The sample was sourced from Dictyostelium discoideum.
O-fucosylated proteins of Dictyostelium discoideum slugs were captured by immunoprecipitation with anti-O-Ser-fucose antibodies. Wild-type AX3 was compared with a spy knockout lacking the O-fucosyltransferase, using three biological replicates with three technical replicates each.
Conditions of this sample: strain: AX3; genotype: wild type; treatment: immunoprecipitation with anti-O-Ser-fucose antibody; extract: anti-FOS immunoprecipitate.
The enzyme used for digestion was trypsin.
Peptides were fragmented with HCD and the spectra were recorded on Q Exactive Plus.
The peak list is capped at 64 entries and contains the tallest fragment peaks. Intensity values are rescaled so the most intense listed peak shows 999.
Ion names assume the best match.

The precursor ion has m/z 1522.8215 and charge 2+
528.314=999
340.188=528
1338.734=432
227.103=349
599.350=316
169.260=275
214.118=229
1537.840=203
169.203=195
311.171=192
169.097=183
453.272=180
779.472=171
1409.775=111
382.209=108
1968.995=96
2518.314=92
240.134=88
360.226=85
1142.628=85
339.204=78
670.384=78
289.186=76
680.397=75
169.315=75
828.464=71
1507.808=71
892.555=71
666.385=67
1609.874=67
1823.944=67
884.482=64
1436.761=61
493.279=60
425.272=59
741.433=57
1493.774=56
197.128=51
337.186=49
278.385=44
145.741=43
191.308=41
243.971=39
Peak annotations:
528.314	y6
340.188	internal IPE
1338.734	y16
227.103	internal PE
599.350	y7
214.118	b2
1537.840	y19
311.171	internal AAAP
169.097	internal AP
453.272	internal IPEL
779.472	b7
1409.775	y17
382.209	internal PAAAA
240.134	internal AAP
360.226	y4
1142.628	y14
339.204	internal AAPV
670.384	y8
289.186	y3
680.397	internal PELLLN
828.464	y10
1507.808	b16
892.555	b8
666.385	b6
1823.944	y23
1436.761	b15
741.433	y9
197.128	internal PV
Assignment: VNIPELLLNAGSSGAAGAAPVAAATSAAAPAAAAK
P(correct): 0.99
Formula: C132H222N38O44
Theoretical neutral mass: 3043.6302 Da
Cleavages seen: 17 of 34
Source protein: Large ribosomal subunit protein P1 (rplp1, P22684)
Stretches of unproven order: V1-N2, I3-L6, N9-S12, S13-A15, G17-A18, P20-V21, A22-T25, P30-A31, A33-K35